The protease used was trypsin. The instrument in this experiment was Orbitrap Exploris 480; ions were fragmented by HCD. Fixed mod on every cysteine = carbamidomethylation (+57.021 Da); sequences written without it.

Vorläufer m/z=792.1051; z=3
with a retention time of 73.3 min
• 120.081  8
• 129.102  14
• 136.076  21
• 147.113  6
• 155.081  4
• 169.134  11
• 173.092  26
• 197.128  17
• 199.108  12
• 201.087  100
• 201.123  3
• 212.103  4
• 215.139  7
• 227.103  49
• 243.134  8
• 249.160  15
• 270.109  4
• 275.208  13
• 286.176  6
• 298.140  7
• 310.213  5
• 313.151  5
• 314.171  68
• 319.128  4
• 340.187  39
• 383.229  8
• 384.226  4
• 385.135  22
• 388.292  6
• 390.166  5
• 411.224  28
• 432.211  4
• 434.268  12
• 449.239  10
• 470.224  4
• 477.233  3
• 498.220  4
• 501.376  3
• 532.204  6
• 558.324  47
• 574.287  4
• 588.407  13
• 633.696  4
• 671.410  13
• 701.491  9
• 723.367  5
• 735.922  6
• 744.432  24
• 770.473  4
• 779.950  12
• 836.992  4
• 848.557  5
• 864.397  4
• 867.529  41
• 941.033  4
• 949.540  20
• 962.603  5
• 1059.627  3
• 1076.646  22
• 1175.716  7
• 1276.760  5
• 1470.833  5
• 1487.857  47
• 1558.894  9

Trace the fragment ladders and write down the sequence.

Neutral precursor mass: 2373.293 Da, from m/z 792.1051 at charge 3+.

With water plus a proton (19.018) as the starting point, the y ladder from the C-terminus reads:
y1 147.113: +128.095 = K
y2 275.208: +128.095 = K
y3 388.292: +113.084 = L/I
y4 501.376: +113.084 = L/I
y5 588.407: +87.031 = S
y6 701.491: +113.084 = L/I
y7 848.557: +147.066 = F
y8 962.603: +114.046 = N
y9 1076.646: +114.043 = N
y10 1175.716: +99.070 = V
y11 1276.760: +101.044 = T
y13 1487.857: +211.097 = a mass that would fit N + P
y14 1558.894: +71.037 = A
Remainder from the last y ion to MH+: 815.41 = an unresolved gap

b ions in order from the N-terminus, measured from a proton (1.007):
b2 201.087: +200.080 = a mass that would fit A + E
b3 314.171: +113.084 = L/I
b4 477.233: +163.062 = Y
b5 574.287: +97.054 = P

b 574.287 plus y 1558.894 differs from the neutral mass plus two protons by 242.13 = a mass that would fit E + L/I, or K + N

Reading, N- to C-terminus: {200.080}LYP{242.13}A{211.097}TVNNFLSLLKK (unresolved stretches are given as masses). L stands for leucine or isoleucine, which have the same mass.

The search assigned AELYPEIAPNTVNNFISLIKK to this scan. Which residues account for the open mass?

AE accounts for the 200.080 gap (calc. 200.080).
EI accounts for the 242.13 gap (calc. 242.127).
PN accounts for the 211.097 gap (calc. 211.096).
Peptide mass: 2373.294 Da (calculated).

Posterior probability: 99%
Peak labels:
147.11 y1
275.21 y2
388.29 y3
501.38 y4
588.41 y5
701.49 y6
848.56 y7
962.60 y8
1076.65 y9
1175.72 y10
1276.76 y11
1487.86 y13
744.43 y13++
1558.89 y14
779.95 y14++
949.54 y17++
201.09 b2
314.17 b3
477.23 b4
574.29 b5
129.10 y1-H2O
1059.63 y9-NH3
1470.83 y13-NH3
735.92 y13-NH3++
941.03 y17-NH3++
173.09 a2
286.18 a3
449.24 a4
199.11 internal PE-CO
201.12 internal TV
212.10 internal PN
227.10 internal PE
313.15 internal PNT
340.19 internal PEI
390.17 internal YPE
411.22 internal PEIA
120.08 imm. F
136.08 imm. Y
Another precursor seems to contribute: ELLSEYEFPGDDIPVIPGSGLK [z=3] - b2 243.13, y6 558.32, y7 671.41, y8 770.47, b7 864.40, y9 867.53